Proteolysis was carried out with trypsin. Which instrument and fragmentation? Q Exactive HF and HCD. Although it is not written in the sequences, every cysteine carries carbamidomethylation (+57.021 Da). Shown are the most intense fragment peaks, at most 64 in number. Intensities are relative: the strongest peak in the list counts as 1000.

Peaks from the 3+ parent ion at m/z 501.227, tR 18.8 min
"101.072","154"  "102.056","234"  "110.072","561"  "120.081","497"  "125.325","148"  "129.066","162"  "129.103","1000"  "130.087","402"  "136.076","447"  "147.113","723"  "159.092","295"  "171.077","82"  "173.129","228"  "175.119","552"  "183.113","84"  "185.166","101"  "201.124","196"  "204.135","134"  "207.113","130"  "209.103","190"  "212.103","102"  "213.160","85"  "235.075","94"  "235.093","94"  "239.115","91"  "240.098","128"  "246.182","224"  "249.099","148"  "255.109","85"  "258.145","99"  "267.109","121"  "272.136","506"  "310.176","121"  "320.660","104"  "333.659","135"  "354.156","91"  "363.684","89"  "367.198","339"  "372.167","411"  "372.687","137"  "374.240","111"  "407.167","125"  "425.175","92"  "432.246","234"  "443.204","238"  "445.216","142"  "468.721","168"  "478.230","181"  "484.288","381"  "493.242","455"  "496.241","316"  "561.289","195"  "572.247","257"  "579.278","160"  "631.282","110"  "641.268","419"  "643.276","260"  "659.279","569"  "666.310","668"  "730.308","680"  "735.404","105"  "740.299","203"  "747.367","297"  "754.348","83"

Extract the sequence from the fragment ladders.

With m/z 501.227 and charge 3+, the precursor has a neutral mass of 1500.659 Da.

y ions read from the C-terminal end; the starting point is water plus a proton (19.018):
y1 147.113: +128.095 = K
y2 310.176: +163.063 = Y
y3 367.198: +57.022 = G
y4 496.241: +129.043 = E
y5 643.276: +147.035 = M(+15.99)
y6 730.308: +87.032 = S
How far from the last y ion to MH+? 771.36 = an unresolved gap

b series from the N-terminal end, starting value H+ (1.007):
b ion 372.167: +371.160 = an unresolved gap
b ion 443.204: +71.037 = A
b ion 572.247: +129.043 = E
b ion 659.279: +87.032 = S

Across the two ladders, b 659.279 to the complement of y 730.308: 113.09 = L/I

So far the sequence reads [371.160 Da]AESLSM[+15.9949]EGYK, with masses in place of the unread parts. Each L may be isoleucine.

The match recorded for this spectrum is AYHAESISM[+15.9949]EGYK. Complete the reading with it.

AYH accounts for the 371.160 gap (calc. 371.159).
Calculated mass 1500.655 Da; observed 1500.659 Da.

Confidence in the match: almost certain, 99%
Annotated peaks: y1 +K 147.113 | y2 +Y 310.176 | y3 +G 367.198 | y4 +E 496.241 | y5 +M[+15.9949] 643.276 | y6 +S 730.308 | b3 +AYH 372.167 | b4 +A 443.204 | b5 +E 572.247 | b6 +S 659.279 | y1-H2O 129.103 | y1-NH3 130.087 | y4-H2O 478.230 | y5-CH4SO 579.278 | y6-CH4SO 666.310 | b3-H2O 354.156 | b6-H2O 641.268 | b7-H2O 754.348 | a2 207.113 | a6 631.282 | HAES internal 425.175 | immonium E 102.056 | immonium H 110.072 | immonium Y 136.076